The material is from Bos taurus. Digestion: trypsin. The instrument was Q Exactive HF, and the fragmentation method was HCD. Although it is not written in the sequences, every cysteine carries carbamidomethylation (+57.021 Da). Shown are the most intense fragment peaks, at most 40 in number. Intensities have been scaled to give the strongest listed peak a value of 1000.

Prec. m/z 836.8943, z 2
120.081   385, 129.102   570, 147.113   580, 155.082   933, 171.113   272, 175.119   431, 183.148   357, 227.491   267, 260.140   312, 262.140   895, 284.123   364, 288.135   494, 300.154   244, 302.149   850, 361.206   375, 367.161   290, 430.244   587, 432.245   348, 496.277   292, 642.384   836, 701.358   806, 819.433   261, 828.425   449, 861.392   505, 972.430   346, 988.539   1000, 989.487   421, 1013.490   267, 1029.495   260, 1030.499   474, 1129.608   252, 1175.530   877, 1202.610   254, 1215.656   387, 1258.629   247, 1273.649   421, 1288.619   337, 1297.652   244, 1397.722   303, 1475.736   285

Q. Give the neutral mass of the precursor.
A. The value is 1671.774 Da, the product of (m/z − 1.00728) and 2.

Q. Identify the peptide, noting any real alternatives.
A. GPETLWQCPSSPWK
Match confidence: almost certain, 99%

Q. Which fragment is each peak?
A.
- 129.102: y1-H2O+
- 147.113: y1+
- 155.082: b2+
- 284.123: b3+
- 367.161: b4-H2O+
- 430.244: y3+
- 701.358: y6+
- 861.392: y7+
- 972.430: b8+
- 1175.530: y9+
- 1288.619: y10+

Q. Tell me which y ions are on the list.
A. y1, y3, y6, y7, y9 and y10.

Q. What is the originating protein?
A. Scavenger receptor cysteine-rich type 1 protein M130 (CD163, P85521), residues 892 to 905.

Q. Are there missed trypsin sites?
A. The peptide contains none.